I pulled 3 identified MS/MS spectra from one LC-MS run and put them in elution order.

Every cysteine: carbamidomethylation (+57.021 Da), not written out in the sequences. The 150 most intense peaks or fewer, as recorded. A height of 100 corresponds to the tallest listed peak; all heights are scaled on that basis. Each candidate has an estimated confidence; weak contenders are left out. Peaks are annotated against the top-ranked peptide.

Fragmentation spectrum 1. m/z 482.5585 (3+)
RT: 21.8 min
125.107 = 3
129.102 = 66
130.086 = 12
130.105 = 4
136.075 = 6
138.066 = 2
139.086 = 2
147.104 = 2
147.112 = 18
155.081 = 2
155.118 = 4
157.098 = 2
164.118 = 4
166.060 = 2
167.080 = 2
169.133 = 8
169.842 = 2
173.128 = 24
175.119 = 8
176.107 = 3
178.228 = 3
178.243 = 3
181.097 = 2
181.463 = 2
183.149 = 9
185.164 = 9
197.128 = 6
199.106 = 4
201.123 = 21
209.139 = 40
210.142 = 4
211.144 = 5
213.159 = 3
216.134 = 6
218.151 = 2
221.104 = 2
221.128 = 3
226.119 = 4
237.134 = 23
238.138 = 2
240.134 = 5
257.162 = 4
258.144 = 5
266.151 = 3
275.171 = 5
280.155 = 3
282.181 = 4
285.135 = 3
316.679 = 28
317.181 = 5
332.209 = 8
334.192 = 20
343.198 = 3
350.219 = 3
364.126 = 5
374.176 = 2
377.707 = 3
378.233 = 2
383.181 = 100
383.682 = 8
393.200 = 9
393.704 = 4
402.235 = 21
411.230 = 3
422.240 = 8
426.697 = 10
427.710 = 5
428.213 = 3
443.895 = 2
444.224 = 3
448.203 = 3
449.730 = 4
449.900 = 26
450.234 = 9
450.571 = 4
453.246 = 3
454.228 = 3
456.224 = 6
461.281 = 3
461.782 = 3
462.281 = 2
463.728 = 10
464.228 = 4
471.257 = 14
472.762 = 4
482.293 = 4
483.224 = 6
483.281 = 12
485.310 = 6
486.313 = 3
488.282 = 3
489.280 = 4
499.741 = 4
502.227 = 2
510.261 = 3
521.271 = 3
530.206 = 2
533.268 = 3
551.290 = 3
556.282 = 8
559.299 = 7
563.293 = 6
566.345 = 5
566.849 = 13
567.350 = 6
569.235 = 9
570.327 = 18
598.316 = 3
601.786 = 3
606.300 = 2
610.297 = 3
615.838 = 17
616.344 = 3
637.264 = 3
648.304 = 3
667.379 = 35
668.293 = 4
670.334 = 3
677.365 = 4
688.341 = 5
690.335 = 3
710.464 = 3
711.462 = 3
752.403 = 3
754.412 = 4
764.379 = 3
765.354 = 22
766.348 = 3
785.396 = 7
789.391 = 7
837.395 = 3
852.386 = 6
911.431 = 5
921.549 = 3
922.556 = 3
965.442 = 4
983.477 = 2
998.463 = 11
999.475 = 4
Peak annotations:
m/z 147.112: y1 +K
m/z 275.171: y2 +Q
m/z 422.240: y3 +F
m/z 559.299: y4 +H
m/z 280.155: y4^2
m/z 688.341: y5 +E
m/z 785.396: y6 +P
m/z 393.200: y6^2
m/z 237.134: b2 +HV
m/z 350.219: b3 +L
m/z 129.102: y1-H2O
m/z 130.086: y1-NH3
m/z 257.162: y2-H2O
m/z 258.144: y2-NH3
m/z 670.334: y5-H2O
m/z 427.710: y7-H3PO4^2
m/z 911.431: y8-H3PO4
m/z 456.224: y8-H3PO4^2
m/z 998.463: y9-H3PO4
m/z 499.741: y9-H3PO4^2
m/z 556.282: y10-H3PO4^2
m/z 332.209: b3-H2O
m/z 563.293: b6-H3PO4
m/z 789.391: b8-H3PO4
m/z 463.728: b9-H3PO4^2
m/z 209.139: a2
m/z 449.900: precursor-H3PO4^3
m/z 130.105: y1-H2O+i
m/z 210.142: a2+i
m/z 238.138: b2+i
m/z 393.704: y6^2+i
m/z 428.213: y7-H3PO4^2+i
m/z 450.234: precursor-H3PO4^3+i
m/z 450.571: precursor-H3PO4^3+2i
m/z 464.228: b9-H3PO4^2+i
Peptide: HVLSGS(+79.97)PEHFQK
Estimated probability: 0.99
Modified residues: phosphorylation on S6
Chemical formula: C61H93N18O21P
Protein: Coiled-coil domain-containing protein 85A (Ccdc85a, Q5SP85)

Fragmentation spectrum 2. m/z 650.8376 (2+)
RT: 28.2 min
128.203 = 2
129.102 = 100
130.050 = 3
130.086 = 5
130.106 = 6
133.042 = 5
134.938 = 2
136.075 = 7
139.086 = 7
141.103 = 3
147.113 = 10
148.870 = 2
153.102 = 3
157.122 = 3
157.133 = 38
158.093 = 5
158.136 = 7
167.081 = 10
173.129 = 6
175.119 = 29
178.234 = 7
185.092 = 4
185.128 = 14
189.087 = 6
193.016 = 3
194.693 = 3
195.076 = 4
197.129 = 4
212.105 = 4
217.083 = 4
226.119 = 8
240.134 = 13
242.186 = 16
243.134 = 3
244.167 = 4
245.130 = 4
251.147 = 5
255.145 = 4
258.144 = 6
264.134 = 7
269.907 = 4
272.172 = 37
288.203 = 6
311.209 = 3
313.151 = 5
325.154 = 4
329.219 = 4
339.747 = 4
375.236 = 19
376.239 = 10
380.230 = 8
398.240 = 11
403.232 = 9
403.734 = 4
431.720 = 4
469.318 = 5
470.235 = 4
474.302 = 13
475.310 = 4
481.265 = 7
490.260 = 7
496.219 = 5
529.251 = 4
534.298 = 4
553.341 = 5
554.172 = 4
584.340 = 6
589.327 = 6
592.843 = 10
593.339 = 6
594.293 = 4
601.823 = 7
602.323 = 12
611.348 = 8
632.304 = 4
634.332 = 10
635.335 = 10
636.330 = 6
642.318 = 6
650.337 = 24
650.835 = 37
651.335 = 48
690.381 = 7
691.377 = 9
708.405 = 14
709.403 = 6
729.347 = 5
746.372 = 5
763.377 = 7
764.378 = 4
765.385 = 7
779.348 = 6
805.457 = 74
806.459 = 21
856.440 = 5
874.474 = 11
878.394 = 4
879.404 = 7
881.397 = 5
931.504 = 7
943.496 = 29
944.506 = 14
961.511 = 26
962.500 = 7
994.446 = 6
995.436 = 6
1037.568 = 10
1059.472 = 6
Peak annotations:
m/z 175.119: y1 +R
m/z 272.172: y2 +P
m/z 611.348: y5 +PLE
m/z 708.405: y6 +P
m/z 805.457: y7 +P
m/z 403.232: y7^2
m/z 594.293: y10^2 +KSS(+79.97)
m/z 242.186: b2 +LK
m/z 329.219: b3 +S
m/z 496.219: b4 +S(+79.97)
m/z 158.093: y1-NH3
m/z 255.145: y2-NH3
m/z 691.377: y6-NH3
m/z 874.474: y8-H3PO4
m/z 961.511: y9-H3PO4
m/z 481.265: y9-H3PO4^2
m/z 311.209: b3-H2O
m/z 398.240: b4-H3PO4
m/z 642.318: precursor-NH3^2
m/z 650.835: precursor^2
m/z 403.734: y7^2+i
m/z 651.335: precursor^2+i
m/z 709.403: y6+i
m/z 806.459: y7+i
Peptide: LKSS(+79.97)PPPLEPR
Estimated probability: 0.98
Modified residues: phosphorylation on S4
Chemical formula: C55H94N15O19P
Protein: Glutamate receptor interacting protein 2 (Grip2, G3XA20)

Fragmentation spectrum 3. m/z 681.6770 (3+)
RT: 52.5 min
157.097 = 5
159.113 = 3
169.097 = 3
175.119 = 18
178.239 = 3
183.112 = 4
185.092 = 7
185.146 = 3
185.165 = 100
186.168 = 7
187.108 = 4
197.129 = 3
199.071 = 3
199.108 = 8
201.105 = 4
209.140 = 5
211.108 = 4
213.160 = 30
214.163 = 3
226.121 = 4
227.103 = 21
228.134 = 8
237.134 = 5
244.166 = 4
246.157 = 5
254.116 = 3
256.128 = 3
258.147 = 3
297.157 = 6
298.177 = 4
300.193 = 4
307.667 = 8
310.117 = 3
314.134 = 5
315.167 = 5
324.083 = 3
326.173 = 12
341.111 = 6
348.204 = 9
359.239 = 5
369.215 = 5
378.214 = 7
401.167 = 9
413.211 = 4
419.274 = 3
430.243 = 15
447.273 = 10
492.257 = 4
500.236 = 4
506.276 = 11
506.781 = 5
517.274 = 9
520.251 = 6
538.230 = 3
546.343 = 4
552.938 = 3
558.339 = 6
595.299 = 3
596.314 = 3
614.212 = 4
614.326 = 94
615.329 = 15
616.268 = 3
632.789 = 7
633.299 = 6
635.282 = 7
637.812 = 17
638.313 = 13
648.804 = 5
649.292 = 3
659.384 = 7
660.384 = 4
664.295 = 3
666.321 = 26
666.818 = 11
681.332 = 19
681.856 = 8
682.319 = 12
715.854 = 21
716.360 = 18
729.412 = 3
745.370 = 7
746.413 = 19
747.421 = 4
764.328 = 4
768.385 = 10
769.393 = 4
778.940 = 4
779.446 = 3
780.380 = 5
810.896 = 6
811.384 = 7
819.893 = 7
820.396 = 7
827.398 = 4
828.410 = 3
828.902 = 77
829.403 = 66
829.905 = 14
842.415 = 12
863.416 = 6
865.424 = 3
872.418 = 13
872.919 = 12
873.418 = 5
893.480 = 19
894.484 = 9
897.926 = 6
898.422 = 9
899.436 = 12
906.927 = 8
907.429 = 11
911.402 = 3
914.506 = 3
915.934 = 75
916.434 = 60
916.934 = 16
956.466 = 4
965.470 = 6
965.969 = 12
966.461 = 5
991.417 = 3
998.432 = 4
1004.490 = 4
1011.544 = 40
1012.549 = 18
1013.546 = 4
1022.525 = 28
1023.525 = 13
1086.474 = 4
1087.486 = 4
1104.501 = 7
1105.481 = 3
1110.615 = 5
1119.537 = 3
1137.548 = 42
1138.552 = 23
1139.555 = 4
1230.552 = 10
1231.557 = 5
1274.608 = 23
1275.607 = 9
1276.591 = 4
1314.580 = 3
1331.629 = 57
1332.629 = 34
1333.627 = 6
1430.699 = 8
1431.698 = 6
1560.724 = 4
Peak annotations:
m/z 175.119: y1 +R
m/z 246.157: y2 +A
m/z 359.239: y3 +L
m/z 558.339: y5 +QA
m/z 659.384: y6 +T
m/z 746.413: y7 +S
m/z 893.480: y8 +F
m/z 1022.525: y9 +E
m/z 1137.548: y10 +D
m/z 1274.608: y11 +H
m/z 637.812: y11^2
m/z 1331.629: y12 +G
m/z 666.321: y12^2
m/z 1430.699: y13 +V
m/z 715.854: y13^2
m/z 780.380: y14^2 +E
m/z 828.902: y15^2 +P
m/z 872.418: y16^2 +S
m/z 915.934: y17^2 +S
m/z 965.470: y18^2 +V
m/z 213.160: b2 +LV
m/z 300.193: b3 +S
m/z 899.436: b17^2
m/z 1119.537: y10-H2O
m/z 819.893: y15-H2O^2
m/z 863.416: y16-H2O^2
m/z 906.927: y17-H2O^2
m/z 907.429: y17-NH3^2
m/z 956.466: y18-H2O^2
m/z 369.215: b4-H2O
m/z 185.165: a2
m/z 157.097: internal-VG
m/z 159.113: internal-VS-CO
m/z 169.097: internal-VS-H2O
m/z 185.092: internal-SP
m/z 187.108: internal-VS
m/z 199.108: internal-PE-CO
m/z 227.103: internal-PE
m/z 310.117: internal-GHD
m/z 314.134: internal-SPE
m/z 326.173: internal-PEV
m/z 401.167: internal-SSPE
m/z 520.251: internal-PEVGH
m/z 635.282: internal-PEVGHD
m/z 186.168: a2+i
m/z 214.163: b2+i
m/z 638.313: y11^2+i
m/z 660.384: y6+i
m/z 666.818: y12^2+i
m/z 716.360: y13^2+i
m/z 747.421: y7+i
m/z 820.396: y15-H2O^2+i
m/z 829.403: y15^2+i
m/z 829.905: y15^2+2i
m/z 872.919: y16^2+i
m/z 873.418: y16^2+2i
m/z 894.484: y8+i
m/z 916.434: y17^2+i
m/z 916.934: y17^2+2i
m/z 965.969: y18^2+i
m/z 1023.525: y9+i
m/z 1138.552: y10+i
m/z 1139.555: y10+2i
m/z 1275.607: y11+i
m/z 1332.629: y12+i
m/z 1333.627: y12+2i
m/z 1431.698: y13+i
Peptide: LVSSPEVGHDEFSTQALAR
Estimated probability: 0.99
Modified residues: none
Chemical formula: C88H139N25O31
Protein: Spectrin beta chain (Sptbn2, Q68FG2)

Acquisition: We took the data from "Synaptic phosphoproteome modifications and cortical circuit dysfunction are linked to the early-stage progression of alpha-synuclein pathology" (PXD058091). Sample species: Mus musculus. The digest was prepared with trypsin. Spectra were acquired by HCD fragmentation; the instrument was Orbitrap Fusion Lumos.